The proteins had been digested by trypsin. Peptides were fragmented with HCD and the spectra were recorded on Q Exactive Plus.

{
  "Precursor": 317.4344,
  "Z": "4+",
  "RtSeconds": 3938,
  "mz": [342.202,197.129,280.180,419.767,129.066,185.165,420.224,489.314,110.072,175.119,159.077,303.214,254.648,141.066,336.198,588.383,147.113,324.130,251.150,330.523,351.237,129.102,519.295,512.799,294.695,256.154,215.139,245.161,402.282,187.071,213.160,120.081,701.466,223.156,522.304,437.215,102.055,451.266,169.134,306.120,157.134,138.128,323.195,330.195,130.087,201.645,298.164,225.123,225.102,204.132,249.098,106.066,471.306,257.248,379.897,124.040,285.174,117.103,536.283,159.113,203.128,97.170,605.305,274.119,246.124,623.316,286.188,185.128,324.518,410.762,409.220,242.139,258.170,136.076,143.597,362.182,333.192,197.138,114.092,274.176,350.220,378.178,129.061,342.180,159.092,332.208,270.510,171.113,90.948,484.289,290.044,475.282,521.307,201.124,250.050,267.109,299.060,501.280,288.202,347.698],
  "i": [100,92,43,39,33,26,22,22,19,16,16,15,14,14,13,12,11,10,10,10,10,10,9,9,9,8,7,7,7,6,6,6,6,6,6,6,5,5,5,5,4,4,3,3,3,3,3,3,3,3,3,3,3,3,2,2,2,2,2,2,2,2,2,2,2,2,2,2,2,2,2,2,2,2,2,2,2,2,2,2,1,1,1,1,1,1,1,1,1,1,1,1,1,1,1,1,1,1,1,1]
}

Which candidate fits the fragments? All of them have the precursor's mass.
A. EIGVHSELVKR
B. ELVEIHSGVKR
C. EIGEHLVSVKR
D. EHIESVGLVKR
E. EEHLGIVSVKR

C, which is EIGEHLVSVKR.

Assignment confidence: firm
Assigned peaks:
* 342.202 = y9^3+
* 280.180 = y7^3+
* 419.767 = y7^2+
* 185.165 = int(LV-CO)
* 489.314 = y4
* 110.072 = imm(H)
* 175.119 = y1
* 159.077 = int(GE-CO)
* 303.214 = y2
* 588.383 = y5
* 324.130 = int(GEH)
* 251.150 = int(HL)
* 351.237 = y6^2+
* 512.799 = y9^2+
* 294.695 = y5^2+
* 215.139 = a2
* 245.161 = y4^2+
* 402.282 = y3
* 187.071 = int(GE)
* 213.160 = int(LV)
* 701.466 = y6
* 223.156 = int(HL-CO)
* 437.215 = int(IGEH)
* 102.055 = a1
* 306.120 = int(GEH-H2O)
* 323.195 = y8^3+
* 201.645 = y3^2+
* 225.123 = b2-H2O
* 249.098 = int(EH-H2O)
* 471.306 = y4-H2O
* 379.897 = y10^3+
* 285.174 = y10^4+
* 286.188 = y2-NH3
* 410.762 = y7-H2O^2+
* 143.597 = y2-NH3^2+
* 350.220 = int(HLV)
* 171.113 = int(IG)
* 484.289 = y8^2+
* 475.282 = y8-H2O^2+
* 267.109 = int(EH)